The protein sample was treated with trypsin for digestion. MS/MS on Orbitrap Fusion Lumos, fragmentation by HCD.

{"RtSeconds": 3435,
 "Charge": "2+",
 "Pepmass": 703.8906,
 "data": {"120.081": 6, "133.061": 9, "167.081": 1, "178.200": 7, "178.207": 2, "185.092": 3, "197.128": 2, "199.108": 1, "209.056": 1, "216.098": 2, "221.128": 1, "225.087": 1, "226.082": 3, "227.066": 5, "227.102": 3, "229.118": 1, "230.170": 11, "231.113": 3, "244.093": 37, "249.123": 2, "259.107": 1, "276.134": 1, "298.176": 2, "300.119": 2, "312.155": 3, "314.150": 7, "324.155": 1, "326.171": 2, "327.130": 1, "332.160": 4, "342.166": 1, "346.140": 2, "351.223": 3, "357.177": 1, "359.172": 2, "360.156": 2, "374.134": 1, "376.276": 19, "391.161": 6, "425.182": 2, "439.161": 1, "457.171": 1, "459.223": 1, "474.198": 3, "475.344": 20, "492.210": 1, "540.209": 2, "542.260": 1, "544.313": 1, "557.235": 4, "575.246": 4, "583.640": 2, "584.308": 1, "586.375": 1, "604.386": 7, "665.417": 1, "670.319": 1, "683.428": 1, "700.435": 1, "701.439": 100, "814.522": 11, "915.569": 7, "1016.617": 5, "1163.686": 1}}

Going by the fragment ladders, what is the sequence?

The uncharged mass of the precursor at m/z 703.8906 (2+) is 1405.767 Da.

Stepping through the y ions from the C-terminus, beginning from water plus a proton (19.018):
y1 376.276: +357.258 = K(+229.16)
y2 475.344: +99.068 = V
y3 604.386: +129.042 = E
y4 701.439: +97.053 = P
y5 814.522: +113.083 = L/I
y6 915.569: +101.047 = T
y7 1016.617: +101.048 = T
y8 1163.686: +147.069 = F
Last y ion to whole peptide (MH+): 243.09 = a gap (could be D + Q, or E + N, or G + W, in either order)

b-ion series, N-terminus onward, starting at 1.007 (a proton):
b2 244.093: +243.086 = a gap (could be D + Q, or E + N, or G + W, in either order)
b3 391.161: +147.068 = F
b4 492.210: +101.049 = T

These steps get as far as {243.086}FTTLPEVK[TMT6plex], leaving the gaps open. L is written for L/I.

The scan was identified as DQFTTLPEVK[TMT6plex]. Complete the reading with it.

Gap 243.086 -> DQ (243.086)
The peptide's calculated mass is 1405.766 Da.

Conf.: 0.99
Fragment ions: 120.081 is F immonium, 199.108 is internal PE-CO, 216.098 is a2, 221.128 is internal FT-CO, 226.082 is b2-H2O, 227.066 is b2-NH3, 227.102 is internal PE, 229.118 is internal EV, 230.170 is cleaved tag, 231.113 is internal FT-H2O, 244.093 is b2, 249.123 is internal FT, 276.134 is internal QF, 326.171 is internal PEV, 374.134 is b3-NH3, 376.276 is y1, 391.161 is b3, 474.198 is b4-H2O, 475.344 is y2, 492.210 is b4, 575.246 is b5-H2O, 586.375 is y3-H2O, 604.386 is y3, 683.428 is y4-H2O, 701.439 is y4, 814.522 is y5, 915.569 is y6, 1016.617 is y7, 1163.686 is y8